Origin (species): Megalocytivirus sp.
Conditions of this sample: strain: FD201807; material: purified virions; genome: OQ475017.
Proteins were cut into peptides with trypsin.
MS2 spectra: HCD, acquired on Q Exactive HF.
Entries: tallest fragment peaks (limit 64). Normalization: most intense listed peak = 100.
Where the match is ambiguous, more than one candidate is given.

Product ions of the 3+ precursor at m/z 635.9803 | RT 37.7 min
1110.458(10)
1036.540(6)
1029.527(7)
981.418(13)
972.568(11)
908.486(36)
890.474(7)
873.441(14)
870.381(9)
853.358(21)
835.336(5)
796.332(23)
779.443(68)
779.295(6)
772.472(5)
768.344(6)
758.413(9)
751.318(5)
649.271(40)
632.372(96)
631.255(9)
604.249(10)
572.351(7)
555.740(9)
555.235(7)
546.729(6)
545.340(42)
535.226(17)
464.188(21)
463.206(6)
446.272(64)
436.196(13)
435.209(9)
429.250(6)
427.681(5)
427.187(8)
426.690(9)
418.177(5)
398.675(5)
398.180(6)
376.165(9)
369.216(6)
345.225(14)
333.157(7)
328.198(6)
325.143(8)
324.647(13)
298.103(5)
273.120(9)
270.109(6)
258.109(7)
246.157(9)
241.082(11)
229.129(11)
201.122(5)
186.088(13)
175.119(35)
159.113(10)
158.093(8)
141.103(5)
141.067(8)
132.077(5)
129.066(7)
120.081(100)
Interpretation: QTGH[Carbamidomethyl]ANFGQEFSVTVAR
Confidence: 70%
Alternatives: [Carbamidomethyl]-QTGHANFGQEFSVTVAR (prob. 5%)
Same sequence; the site is what is uncertain.
Peak labels, taking the likeliest candidate:
- 175.12: y1
- 246.16: y2
- 345.23: y3
- 446.27: y4
- 545.34: y5
- 632.37: y6
- 779.44: y7
- 908.49: y8
- 1036.54: y9
- 870.38: b8
- 158.09: y1-NH3
- 229.13: y2-NH3
- 328.20: y3-NH3
- 429.25: y4-NH3
- 890.47: y8-H2O
- 270.11: b3-NH3
- 463.21: b4-H2O
- 464.19: b4-NH3
- 535.23: b5-NH3
- 649.27: b6-NH3
- 324.65: b6-H2O++
- 325.14: b6-NH3++
- 796.33: b7-NH3
- 398.18: b7-H2O++
- 398.68: b7-NH3++
- 853.36: b8-NH3
- 426.69: b8-H2O++
- 427.19: b8-NH3++
- 981.42: b9-NH3
- 1110.46: b10-NH3
- 555.24: b10-H2O++
- 555.74: b10-NH3++
- 186.09: internal AN
- 201.12: internal VT
- 258.11: internal QE
- 333.16: internal ANF
- 120.08: imm F